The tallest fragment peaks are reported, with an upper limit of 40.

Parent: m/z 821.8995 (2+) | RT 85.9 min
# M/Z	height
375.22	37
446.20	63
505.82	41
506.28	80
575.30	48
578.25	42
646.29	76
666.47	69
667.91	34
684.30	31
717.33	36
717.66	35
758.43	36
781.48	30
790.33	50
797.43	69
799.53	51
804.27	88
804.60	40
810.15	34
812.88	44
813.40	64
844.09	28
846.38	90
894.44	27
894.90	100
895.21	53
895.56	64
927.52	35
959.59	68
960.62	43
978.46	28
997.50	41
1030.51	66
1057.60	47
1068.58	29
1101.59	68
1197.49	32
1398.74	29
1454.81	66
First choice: AEAAGAAAALEAAEAEAR
Confidence: 0.99
Modified residues: none; Elemental formula: C67H111N21O27; Calculated monoisotopic mass: 1641.7958 Da
Peak annotations: 375.22: y3, 446.20: y4, 575.30: y5, 646.29: y6, 684.30: b9, 717.33: y7, 797.43: b10, 812.88: precursor-H2O^2, 846.38: y8, 959.59: y9, 960.62: y9 M+1, 997.50: b12, 1030.51: y10, 1068.58: b13, 1101.59: y11, 1197.49: b14

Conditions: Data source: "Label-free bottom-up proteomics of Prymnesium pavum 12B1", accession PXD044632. Sample organism: Prymnesium parvum. The digestion used trypsin. Recorded with CID fragmentation (instrument: Orbitrap Fusion). Fragment m/z values are accurate only to about 0.5.